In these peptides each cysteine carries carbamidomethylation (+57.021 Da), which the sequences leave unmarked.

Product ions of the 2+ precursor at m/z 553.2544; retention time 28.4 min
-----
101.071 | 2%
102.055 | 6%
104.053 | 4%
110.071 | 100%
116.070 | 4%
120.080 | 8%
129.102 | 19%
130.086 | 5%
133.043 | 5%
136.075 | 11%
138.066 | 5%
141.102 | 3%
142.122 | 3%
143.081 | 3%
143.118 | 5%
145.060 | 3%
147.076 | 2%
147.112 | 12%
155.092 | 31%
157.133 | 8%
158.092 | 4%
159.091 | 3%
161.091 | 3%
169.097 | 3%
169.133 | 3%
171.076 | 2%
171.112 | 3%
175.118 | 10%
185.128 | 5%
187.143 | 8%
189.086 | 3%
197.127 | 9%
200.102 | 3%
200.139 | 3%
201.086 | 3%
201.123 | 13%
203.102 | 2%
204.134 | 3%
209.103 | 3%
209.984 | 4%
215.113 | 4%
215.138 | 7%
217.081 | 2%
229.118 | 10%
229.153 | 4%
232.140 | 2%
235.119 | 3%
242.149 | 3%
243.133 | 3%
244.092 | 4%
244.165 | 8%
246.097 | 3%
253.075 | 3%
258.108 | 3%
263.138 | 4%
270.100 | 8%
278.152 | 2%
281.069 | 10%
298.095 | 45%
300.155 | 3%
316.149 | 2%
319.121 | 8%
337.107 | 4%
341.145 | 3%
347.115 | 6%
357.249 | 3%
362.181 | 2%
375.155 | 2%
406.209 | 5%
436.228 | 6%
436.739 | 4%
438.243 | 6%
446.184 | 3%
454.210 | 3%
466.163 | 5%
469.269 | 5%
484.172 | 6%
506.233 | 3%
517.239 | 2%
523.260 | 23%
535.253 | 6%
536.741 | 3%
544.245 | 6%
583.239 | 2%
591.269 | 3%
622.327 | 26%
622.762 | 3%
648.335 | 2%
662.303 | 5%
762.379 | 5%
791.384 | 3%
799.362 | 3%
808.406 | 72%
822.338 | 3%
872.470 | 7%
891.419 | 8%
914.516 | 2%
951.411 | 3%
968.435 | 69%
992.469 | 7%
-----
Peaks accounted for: 110.071 is immonium H | 808.406 is y7 | 968.435 is y8 | 298.095 is b2 | 622.327 is y6 | 523.260 is y5 | 175.118 is y1 | 120.080 is immonium F | 319.121 is int. CW-CO | 270.100 is a2 | 436.228 is y4 | 544.245 is precursor-H2O 2+ | 347.115 is int. CW | 484.172 is b3 | 466.163 is b3-H2O | 133.043 is immonium C(cam) | 215.113 is y2-NH3 | 158.092 is y1-NH3 | 159.091 is immonium W | 145.060 is int. SG | 951.411 is y8-NH3 | 506.233 is y5-NH3 | 446.184 is int. CWV | 791.384 is y7-NH3 | 583.239 is b4 | 362.181 is y3-NH3 | 232.140 is y2
Best match: HCWVSGFGR (confidence 0.99)
Modifications: only the fixed ones | Monoisotopic mass: 1104.4923 Da | Share of listed intensity explained: 54% | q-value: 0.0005 | Source protein: Uncharacterized protein LOC116301615 (LOC116301615, A0A6P8IID2)

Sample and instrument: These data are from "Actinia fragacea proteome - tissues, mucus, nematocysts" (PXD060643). The biological source of the sample is Actinia fragacea. SDT lysis with sonication (tissues homogenised), FASP with trypsin digestion, C18 desalting; nano-LC-MS/MS on PepMap C18 column, Q Exactive HF, positive mode, data-dependent top-15 acquisition. Conditions of this sample: extract: SDT buffer protein extract, trypsin digest. Enzyme used for proteolysis: trypsin. Instrument for these spectra: Q Exactive HF.